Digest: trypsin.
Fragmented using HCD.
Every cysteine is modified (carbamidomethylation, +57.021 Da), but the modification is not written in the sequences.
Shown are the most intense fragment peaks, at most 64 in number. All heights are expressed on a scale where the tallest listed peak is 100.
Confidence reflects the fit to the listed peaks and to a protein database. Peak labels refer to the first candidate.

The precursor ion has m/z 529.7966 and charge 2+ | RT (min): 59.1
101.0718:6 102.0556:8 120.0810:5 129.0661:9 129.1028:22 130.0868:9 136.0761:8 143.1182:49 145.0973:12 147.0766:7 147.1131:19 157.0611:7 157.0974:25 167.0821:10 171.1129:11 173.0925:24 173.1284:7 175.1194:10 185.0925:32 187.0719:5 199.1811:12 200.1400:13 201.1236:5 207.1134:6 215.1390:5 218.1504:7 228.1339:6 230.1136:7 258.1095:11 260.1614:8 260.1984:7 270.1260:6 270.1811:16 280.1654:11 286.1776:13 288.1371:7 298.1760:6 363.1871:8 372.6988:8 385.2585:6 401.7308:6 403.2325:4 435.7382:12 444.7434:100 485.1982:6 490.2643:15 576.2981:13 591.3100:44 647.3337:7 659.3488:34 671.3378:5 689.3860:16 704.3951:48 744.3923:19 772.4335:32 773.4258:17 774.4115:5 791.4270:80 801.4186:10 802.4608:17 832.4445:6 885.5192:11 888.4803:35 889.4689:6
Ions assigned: 147.1131 -> y1 +K, 218.1504 -> y2 +A, 403.2325 -> y4 +NA, 490.2643 -> y5 +S, 591.3100 -> y6 +T, 704.3951 -> y7 +L, 791.4270 -> y8 +S, 888.4803 -> y9 +P, 444.7434 -> y9²⁺, 171.1129 -> b2 +GL, 129.1028 -> y1-H2O, 130.0868 -> y1-NH3, 200.1400 -> y2-H2O, 201.1236 -> y2-NH3, 435.7382 -> y9-H2O²⁺, 143.1182 -> a2, 157.0974 -> int PS-CO, 167.0821 -> int PS-H2O, 185.0925 -> int PS, 215.1390 -> int LT, 280.1654 -> int LPS-H2O, 298.1760 -> int LPS
Sequence: GLPSLTSNAAK (0.99)
PTMs: none
Error: +1.8 ppm
Backbone bonds with an ion: 8 of 10
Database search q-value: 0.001
Termini: one end was not made by the enzyme